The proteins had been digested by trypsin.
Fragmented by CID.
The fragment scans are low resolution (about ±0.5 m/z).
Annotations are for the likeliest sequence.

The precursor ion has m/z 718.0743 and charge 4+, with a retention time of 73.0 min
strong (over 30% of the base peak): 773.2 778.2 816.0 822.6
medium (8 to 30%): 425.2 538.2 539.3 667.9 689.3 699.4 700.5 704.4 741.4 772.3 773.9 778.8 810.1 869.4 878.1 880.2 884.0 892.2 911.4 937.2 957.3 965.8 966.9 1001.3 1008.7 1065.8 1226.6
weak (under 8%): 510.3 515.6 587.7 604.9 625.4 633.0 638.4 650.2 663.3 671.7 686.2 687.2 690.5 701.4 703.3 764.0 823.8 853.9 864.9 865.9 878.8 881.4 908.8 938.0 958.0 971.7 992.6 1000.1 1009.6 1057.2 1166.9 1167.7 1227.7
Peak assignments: {"y(6)": 741.4, "y(8) +GL": 911.4, "y(12) 2+": 699.4, "y(13) 2+ +F": 773.2, "y(14) 2+ +V": 822.6, "y(15) 2+ +D": 880.2, "y(16) 2+ +N": 937.2, "y(17) 2+ +G": 965.8, "y(18) 2+ +A": 1001.3, "y(18) 3+": 667.9, "y(19) 2+ +E": 1065.8, "y(21) 3+ +SD": 778.2, "y(22) 3+ +I": 816.0, "y(24) 3+ +GF": 884.0, "b(4)": 425.2, "b(5) +I": 538.2, "b(6) +S": 625.4, "b(8) +DE": 869.4, "b(12)": 1226.6, "b(13) 2+ +V": 663.3, "b(19) 2+": 1008.7, "b(5) iso1": 539.3, "b(12) iso1": 1227.7}
Putative peptide: GYGFISDEAGNDVFVHYSGLNM[Oxidation]EGFK
How sure: 99%
Other contenders: none in contention
Molecular formula: C129H181N31O42S
Mass error: -0.7 ppm
From protein: Cold shock protein (Beta-ribbon, CspA family) (SAMN02745229_03043, A0A1M6AVD0)
Position in protein: 14-39
Species: Butyrivibrio fibrisolvens
Measured neutral mass: 2868.268 Da